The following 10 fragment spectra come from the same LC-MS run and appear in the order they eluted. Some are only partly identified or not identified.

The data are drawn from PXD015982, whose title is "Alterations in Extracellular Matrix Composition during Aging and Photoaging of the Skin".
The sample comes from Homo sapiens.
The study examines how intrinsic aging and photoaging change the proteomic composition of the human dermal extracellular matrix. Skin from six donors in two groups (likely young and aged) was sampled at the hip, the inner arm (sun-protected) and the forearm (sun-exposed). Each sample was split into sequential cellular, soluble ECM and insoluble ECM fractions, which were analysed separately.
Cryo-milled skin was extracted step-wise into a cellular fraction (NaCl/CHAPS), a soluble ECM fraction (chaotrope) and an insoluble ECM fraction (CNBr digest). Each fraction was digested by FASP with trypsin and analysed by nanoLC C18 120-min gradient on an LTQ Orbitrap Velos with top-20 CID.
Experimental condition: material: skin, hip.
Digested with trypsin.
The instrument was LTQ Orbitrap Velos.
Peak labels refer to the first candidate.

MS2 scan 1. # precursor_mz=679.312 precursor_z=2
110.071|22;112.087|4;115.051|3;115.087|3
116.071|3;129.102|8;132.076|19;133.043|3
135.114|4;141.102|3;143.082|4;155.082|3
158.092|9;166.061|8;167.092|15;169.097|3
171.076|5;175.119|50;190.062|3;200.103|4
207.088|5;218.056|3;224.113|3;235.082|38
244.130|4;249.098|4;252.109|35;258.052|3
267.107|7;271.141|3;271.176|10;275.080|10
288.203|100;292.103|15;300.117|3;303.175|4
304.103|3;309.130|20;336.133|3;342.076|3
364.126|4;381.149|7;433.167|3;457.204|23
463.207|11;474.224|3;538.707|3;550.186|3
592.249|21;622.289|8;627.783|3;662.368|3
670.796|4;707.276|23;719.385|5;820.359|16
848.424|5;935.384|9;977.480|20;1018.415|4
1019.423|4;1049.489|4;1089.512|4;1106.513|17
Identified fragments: 175.12: y1 +R, 288.20: y2 +L, 719.39: y5 +MK(+57.02)D, 848.42: y6 +E, 1106.51: y8 +EE, 622.29: y9^2 +H, 252.11: b2 +NH, 381.15: b3 +E, 592.25: b9^2, 158.09: y1-17, 271.18: y2-17, 235.08: b2-17, 364.13: b3-17, 224.11: a2, 670.80: precursor-17^2, 249.10: int(HE-18), 267.11: int(HE), 110.07: imm. H, 112.09: imm. R-17
Peptide: NHEEEMK(+57.02)DLR - 0.65; alternatively NHEEEM(+57.02)KDLR - 0.10
Localization is not certain.
Precursor neutral mass: 1356.609 Da

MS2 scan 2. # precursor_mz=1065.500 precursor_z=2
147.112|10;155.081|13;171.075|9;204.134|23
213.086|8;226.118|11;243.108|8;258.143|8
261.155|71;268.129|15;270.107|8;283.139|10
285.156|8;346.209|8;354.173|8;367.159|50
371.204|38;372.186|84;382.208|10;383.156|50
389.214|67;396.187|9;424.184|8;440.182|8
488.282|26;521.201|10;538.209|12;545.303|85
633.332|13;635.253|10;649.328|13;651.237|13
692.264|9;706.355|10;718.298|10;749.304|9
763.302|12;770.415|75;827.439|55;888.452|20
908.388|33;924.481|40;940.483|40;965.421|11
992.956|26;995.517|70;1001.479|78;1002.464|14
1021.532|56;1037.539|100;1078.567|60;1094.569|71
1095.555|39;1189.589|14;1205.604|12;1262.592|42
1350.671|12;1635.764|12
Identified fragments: 147.11: y1 +K, 204.13: y2 +G, 261.16: y3 +G, 389.21: y4 +Q, 488.28: y5 +V, 545.30: y6 +G, 770.42: y8 +PQ, 827.44: y9 +G, 940.48: y10 +P(+15.99), 1037.54: y11 +P, 1350.67: y15, 1001.48: y22^2, 226.12: b3 +GAP, 283.14: b4 +G, 908.39: b11, 371.20: y4-18, 372.19: y4-17, 992.96: y22-17^2, 763.30: b9-17, 155.08: int(PG), 171.08: int(P(+15.99)G), 213.09: int(PD), 243.11: int(NGA), 268.13: int(GPP(+15.99)), 270.11: int(GPD), 285.16: int(QGV), 367.16: int(PGPD), 382.21: int(PQGV), 396.19: int(QGPP(+15.99)), 424.18: int(PGPDG)
Peptide: GAPGPDGNNGAQGPP(+15.99)GPQGVQGGK - 0.70
Precursor neutral mass: 2128.985 Da

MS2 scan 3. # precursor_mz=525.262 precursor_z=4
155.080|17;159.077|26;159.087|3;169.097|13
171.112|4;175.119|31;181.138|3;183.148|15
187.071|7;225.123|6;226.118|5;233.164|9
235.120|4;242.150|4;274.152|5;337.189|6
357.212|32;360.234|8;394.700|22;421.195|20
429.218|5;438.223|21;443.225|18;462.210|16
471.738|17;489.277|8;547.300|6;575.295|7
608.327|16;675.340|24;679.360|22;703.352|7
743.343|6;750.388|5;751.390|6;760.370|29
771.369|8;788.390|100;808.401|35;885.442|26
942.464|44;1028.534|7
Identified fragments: 175.12: y1 +R, 360.23: y3 +GK, 489.28: y4 +E, 675.34: y6 +GE, 788.39: y7 +P(+15.99), 394.70: y7^2, 885.44: y8 +P, 443.23: y8^2, 942.46: y9 +G, 471.74: y9^2, 187.07: b2 +GE, 771.37: y7-17, 743.34: b8-18, 703.35: b15-18^2, 159.08: a2, 155.08: int(GP), 171.11: int(GI), 235.12: int(PH), 242.15: int(IQ), 462.21: int(P(+15.99)GPHG), 575.30: int(P(+15.99)GPHGI)
Peptide: GEP(+15.99)GPHGIQGPIGPP(+15.99)GEEGKR - 0.35
Precursor neutral mass: 2097.019 Da

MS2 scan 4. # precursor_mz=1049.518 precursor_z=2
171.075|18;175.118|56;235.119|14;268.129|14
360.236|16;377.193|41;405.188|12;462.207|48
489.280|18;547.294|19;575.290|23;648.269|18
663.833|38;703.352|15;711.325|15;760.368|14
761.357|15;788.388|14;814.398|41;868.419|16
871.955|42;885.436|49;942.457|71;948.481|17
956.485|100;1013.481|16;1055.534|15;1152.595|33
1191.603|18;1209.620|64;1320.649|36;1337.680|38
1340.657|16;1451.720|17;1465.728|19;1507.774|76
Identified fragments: 175.12: y1 +R, 360.24: y3 +GK, 489.28: y4 +E, 788.39: y7 +P(+15.99)GE, 885.44: y8 +P, 942.46: y9 +G, 1055.53: y10 +I, 1152.60: y11 +P, 1209.62: y12 +G, 1337.68: y13 +Q, 1507.77: y15 +GI, 956.49: y19^2, 648.27: b7, 761.36: b8 +I, 868.42: y8-17, 1191.60: y12-18, 1320.65: y13-17, 814.40: y16-17^2, 703.35: b15-18^2, 171.08: int(P(+15.99)G), 235.12: int(PH), 268.13: int(P(+15.99)GP), 405.19: int(P(+15.99)GPH), 462.21: int(P(+15.99)GPHG), 575.29: int(P(+15.99)GPHGI)
Peptide: GEP(+15.99)GPHGIQGPIGPP(+15.99)GEEGKR - 0.65
Precursor neutral mass: 2097.021 Da

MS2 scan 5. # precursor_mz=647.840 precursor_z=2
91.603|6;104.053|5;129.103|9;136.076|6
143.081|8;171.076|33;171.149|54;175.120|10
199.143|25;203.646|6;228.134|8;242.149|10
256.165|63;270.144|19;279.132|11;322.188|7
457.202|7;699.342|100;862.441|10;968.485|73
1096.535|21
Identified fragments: 175.12: y1 +R, 699.34: y7, 968.49: y10 +P(+15.99)GV, 1096.54: y12 +GA, 199.14: b2 +VV, 256.17: b3 +G, 457.20: y4-17, 171.15: a2, 143.08: int(P(+15.99)G-28), 171.08: int(P(+15.99)G), 228.13: int(VGA), 270.14: int(P(+15.99)GV)
Peptide: VVGAP(+15.99)GVPGAP(+15.99)GER - 0.25; alternatively VVGAP(+15.99)GVP(+15.99)GAPGER - 0.15
Localization is not certain.
Precursor neutral mass: 1293.665 Da

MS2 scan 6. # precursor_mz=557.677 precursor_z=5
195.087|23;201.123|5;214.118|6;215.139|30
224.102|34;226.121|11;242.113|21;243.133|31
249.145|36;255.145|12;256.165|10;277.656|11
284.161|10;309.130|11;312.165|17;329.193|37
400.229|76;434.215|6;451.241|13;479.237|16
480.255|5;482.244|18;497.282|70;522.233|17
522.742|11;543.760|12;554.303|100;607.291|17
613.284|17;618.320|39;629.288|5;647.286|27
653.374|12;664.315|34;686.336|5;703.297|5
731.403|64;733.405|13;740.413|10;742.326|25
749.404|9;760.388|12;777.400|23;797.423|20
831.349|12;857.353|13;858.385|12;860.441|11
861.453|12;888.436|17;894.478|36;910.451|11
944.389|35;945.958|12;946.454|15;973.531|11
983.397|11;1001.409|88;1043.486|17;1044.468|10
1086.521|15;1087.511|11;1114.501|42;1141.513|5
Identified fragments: 329.19: y3 +GPR, 400.23: y4 +A, 497.28: y5 +P, 249.15: y5^2, 554.30: y6 +G, 277.66: y6^2, 653.37: y7 +V, 797.42: y9 +GS, 894.48: y10 +P, 195.09: b2 +GH, 309.13: b3 +N, 479.24: b5 +GL, 607.29: b6 +Q, 664.32: b7 +G, 777.40: b8 +L, 945.96: b20^2, 255.15: y2-17, 312.17: y3-17, 480.26: y5-17, 910.45: y20-18^2, 647.29: b7-17, 451.24: a5, 749.40: a8, 224.10: int(PGS-18), 242.11: int(PGS), 284.16: int(GLP(+15.99)), 946.45: b20^2 M+1
Peptide: GHNGLQGLP(+15.99)GIAGHHGDQGAPGSVGPAGPR - 0.65
Precursor neutral mass: 2783.349 Da

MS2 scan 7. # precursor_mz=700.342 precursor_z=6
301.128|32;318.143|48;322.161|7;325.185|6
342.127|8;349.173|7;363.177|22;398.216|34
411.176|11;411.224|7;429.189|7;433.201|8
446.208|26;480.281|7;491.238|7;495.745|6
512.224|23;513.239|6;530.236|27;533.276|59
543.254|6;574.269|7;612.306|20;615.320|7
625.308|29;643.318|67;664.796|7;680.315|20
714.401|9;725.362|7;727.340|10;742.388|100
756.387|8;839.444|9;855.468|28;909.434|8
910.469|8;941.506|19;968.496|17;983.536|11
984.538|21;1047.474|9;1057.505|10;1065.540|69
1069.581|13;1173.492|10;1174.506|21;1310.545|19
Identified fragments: 398.22: y3 +HNK, 513.24: y4 +N(+0.98), 612.31: y5 +V, 727.34: y6 +D, 1173.49: y10, 1310.55: y11 +H, 1047.47: y18^2, 301.13: b2 +HY, 429.19: b3 +Q, 530.24: b4 +T, 643.32: b5 +L, 322.16: b5^2, 742.39: b6 +V, 855.47: b7 +I, 983.54: b8 +Q, 411.18: b3-18, 512.22: b4-18, 625.31: b5-18, 725.36: b6-17, 615.32: a5, 318.14: int(PGY), 363.18: int(PQH), 491.24: int(PQHQ), 543.25: int(PGYPQ), 680.32: int(PGYPQH)
Peptide: HYQTLVIQLPGYPQHQTVTTTEITHHGTC(+57.02)QDVN(+0.98)HNK - 0.80; alternatively HYQTLVIQLPGYPQHQTVTTTEITHHGTC(+57.02)QDVNHN(+0.98)K - 0.05
Localization is not certain.
Taxon: Homo sapiens | Precursor neutral mass: 4196.008 Da

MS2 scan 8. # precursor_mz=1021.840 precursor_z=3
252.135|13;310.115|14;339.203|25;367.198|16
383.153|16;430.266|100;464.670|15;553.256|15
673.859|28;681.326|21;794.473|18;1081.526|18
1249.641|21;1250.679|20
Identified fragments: 430.27: y4, 794.47: y8, 1249.64: y13, 673.86: y14^2 +P, 252.14: int(GPP), 367.20: int(P(+15.99)GPV), 383.15: int(P(+15.99)GPD)
Peptide: GIP(+15.99)GPVGEQGLP(+15.99)GSP(+15.99)GPDGPPGPM(+15.99)GPPGLP(+15.99)GLK - 0.20; alternatively GIP(+15.99)GP(+15.99)VGEQGLP(+15.99)GSPGPDGPP(+15.99)GPMGPPGLP(+15.99)GLK - 0.10
Localization is not certain.
Precursor neutral mass: 3062.498 Da

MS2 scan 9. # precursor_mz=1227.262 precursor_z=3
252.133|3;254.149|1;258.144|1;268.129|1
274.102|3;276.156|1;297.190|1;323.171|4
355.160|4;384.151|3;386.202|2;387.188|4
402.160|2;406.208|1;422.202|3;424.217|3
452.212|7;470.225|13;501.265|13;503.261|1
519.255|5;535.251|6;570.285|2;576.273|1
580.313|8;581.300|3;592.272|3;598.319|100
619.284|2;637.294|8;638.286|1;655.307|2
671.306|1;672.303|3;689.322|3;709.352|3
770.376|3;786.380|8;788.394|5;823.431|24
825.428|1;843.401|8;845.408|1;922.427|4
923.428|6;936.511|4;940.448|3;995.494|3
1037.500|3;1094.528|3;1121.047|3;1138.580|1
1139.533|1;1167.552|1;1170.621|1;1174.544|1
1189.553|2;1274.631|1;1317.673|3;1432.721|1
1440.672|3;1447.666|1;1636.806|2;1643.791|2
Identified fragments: 276.16: y2 +EK, 501.27: y4 +PQ, 598.32: y5 +P, 823.43: y7 +PQ, 936.51: y8 +L, 1170.62: y10 +SF, 1317.67: y11 +F, 1432.72: y12 +D, 1636.81: y14 +GF, 1274.63: y25^2, 274.10: b3 +TGD, 402.16: b5 +AG, 655.31: b8 +PVG, 922.43: b11 +PP(+15.99)G, 1189.55: b14 +PP(+15.99)G, 1440.67: b17 +PPG, 258.14: y2-18, 386.20: y3-18, 387.19: y3-17, 580.31: y5-18, 581.30: y5-17, 709.35: y6-17, 845.41: y15-18^2, 384.15: b5-18, 637.29: b8-18, 252.13: int(GPP), 254.15: int(GPV), 268.13: int(GPP(+15.99)), 323.17: int(PQP), 355.16: int(PQE), 406.21: int(PGPPG), 422.20: int(P(+15.99)GPPG), 452.21: int(PPQE), 503.26: int(PPGPPG), 519.26: int(PP(+15.99)GPPG), 535.25: int(PP(+15.99)GPP(+15.99)G)
Peptide: TGDAGPVGPP(+15.99)GPP(+15.99)GPPGPPGPPSAGFDFSFLPQPPQEK - 0.35
Precursor neutral mass: 3678.764 Da

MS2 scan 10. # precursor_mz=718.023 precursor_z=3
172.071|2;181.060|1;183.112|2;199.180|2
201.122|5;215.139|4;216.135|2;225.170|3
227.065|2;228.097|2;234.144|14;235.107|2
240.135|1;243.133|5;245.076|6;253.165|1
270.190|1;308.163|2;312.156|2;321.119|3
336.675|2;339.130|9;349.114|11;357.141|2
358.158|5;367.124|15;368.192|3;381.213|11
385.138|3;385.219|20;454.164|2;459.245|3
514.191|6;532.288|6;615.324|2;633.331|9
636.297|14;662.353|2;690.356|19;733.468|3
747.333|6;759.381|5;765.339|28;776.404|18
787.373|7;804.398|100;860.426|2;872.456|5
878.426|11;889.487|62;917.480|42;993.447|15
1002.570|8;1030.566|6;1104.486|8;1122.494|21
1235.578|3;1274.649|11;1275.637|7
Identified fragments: 234.14: y2 +SK, 381.21: y3 +F, 636.30: y6 +D(-18.01)GT, 765.34: y7 +E, 878.43: y8 +I, 993.45: y9 +D, 1122.49: y10 +E, 1235.58: y11 +I, 270.19: b2 +RL, 385.22: b3 +D, 532.29: b4 +F, 633.33: b5 +T, 690.36: b6 +G, 804.40: b7 +N, 917.48: b8 +L, 459.25: b8^2, 1030.57: b9 +I, 216.14: y2-18, 747.33: y7-18, 1104.49: y10-18, 253.17: b2-17, 368.19: b3-17, 615.32: b5-18, 308.16: b5-18^2, 336.68: b6-18^2, 787.37: b7-17, 776.40: a7, 889.49: a8, 1002.57: a9, 172.07: int(GN), 215.14: int(IE-28), 227.07: int(ED(-18.01)), 235.11: int(FS), 243.13: int(IE), 245.08: int(ED), 358.16: int(IED)
Peptide: RLDFTGNLIEDIED(-18.01)GTFSK - 0.60; alternatively RLDFTGNLIEDIEDGT(-18.01)FSK - 0.25
Localization is not certain.
Taxon: Homo sapiens | Precursor neutral mass: 2151.047 Da